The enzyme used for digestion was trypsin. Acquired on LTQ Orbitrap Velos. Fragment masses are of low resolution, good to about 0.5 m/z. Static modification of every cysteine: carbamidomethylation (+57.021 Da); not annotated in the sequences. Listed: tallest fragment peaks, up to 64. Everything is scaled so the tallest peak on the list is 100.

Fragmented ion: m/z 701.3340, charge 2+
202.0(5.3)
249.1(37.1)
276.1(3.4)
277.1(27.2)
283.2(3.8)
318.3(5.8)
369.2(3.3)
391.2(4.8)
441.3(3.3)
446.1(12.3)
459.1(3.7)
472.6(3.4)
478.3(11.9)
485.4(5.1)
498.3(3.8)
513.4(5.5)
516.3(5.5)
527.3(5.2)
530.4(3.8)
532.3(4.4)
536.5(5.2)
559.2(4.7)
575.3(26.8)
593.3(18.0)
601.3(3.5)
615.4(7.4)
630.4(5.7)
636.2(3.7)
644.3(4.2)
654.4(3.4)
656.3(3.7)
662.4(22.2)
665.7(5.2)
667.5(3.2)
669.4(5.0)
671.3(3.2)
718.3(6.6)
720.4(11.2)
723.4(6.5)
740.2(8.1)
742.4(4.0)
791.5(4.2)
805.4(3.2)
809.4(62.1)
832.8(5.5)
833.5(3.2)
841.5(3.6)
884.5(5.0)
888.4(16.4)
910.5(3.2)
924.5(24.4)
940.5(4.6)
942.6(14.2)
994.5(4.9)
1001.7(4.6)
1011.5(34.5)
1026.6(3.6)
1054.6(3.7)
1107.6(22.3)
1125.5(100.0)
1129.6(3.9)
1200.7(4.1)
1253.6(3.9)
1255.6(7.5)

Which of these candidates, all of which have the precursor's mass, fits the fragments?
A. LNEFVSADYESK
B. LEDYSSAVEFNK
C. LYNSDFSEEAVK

C
Looking at matched b and y ions, we get 2 for A, 5 for B and 14 for C.

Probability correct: 99%
Ions assigned: 446.1 y4+; 662.4 y6+; 809.4 y7+; 924.5 y8+; 1011.5 y9+; 1125.5 y10+; 277.1 b2+; 391.2 b3+; 478.3 b4+; 593.3 b5+; 740.2 b6+; 1255.6 b11+; 644.3 y6-H2O+; 791.5 y7-H2O+; 994.5 y9-NH3+; 1107.6 y10-H2O+; 723.4 b6-NH3+; 249.1 a2+; 575.3 y5+ or b5-H2O+